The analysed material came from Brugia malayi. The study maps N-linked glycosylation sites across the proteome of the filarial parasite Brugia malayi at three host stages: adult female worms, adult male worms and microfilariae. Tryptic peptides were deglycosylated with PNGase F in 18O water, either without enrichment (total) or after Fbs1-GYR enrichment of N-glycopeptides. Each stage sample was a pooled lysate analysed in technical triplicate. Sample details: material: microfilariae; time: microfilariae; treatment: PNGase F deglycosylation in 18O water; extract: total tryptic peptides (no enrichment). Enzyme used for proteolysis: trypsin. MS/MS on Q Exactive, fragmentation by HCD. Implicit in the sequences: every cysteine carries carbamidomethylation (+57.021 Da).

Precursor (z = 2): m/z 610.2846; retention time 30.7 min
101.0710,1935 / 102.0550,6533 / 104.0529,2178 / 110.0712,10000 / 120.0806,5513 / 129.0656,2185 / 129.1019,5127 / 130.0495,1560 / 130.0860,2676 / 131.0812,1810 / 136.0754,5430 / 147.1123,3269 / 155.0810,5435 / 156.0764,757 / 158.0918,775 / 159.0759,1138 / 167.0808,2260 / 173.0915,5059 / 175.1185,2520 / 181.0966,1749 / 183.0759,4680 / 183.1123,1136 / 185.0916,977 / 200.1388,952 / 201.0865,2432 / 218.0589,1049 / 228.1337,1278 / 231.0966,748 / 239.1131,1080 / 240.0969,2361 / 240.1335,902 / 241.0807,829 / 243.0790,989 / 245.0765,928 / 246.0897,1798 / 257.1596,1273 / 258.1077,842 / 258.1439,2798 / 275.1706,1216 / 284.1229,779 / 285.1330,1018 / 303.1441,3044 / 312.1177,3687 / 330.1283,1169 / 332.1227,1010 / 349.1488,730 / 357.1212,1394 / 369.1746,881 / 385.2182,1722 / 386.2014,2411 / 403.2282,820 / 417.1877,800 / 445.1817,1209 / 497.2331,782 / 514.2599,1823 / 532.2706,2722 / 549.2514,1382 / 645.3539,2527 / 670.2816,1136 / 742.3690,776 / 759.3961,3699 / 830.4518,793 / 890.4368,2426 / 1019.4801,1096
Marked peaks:
101.0710	Imm-Q
102.0550	a1
104.0529	Imm-M
129.1019	y1-H2O
130.0860	y1-NH3
147.1123	y1
173.0915	a2
183.0759	b2-H2O
200.1388	int. NL-CO
201.0865	b2
228.1337	int. NL
240.0969	int. EQ-H2O
246.0897	int. MN
257.1596	y2-H2O
258.1077	int. EQ
258.1439	y2-NH3
275.1706	y2
312.1177	b3-H2O
330.1283	b3
385.2182	y3-H2O
386.2014	y3-NH3
403.2282	y3
514.2599	y4-H2O
532.2706	y4
645.3539	y5
670.2816	b6-H2O
742.3690	y6-NH3
759.3961	y6
890.4368	y7
1019.4801	y8
ID: EAEMNLEQQK, 0.99
Modifications: none; Elemental formula: C49H82N14O20S; Precursor error: -0.3 ppm; Explained intensity: 53%; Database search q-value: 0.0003; Observed mass: 1218.555 Da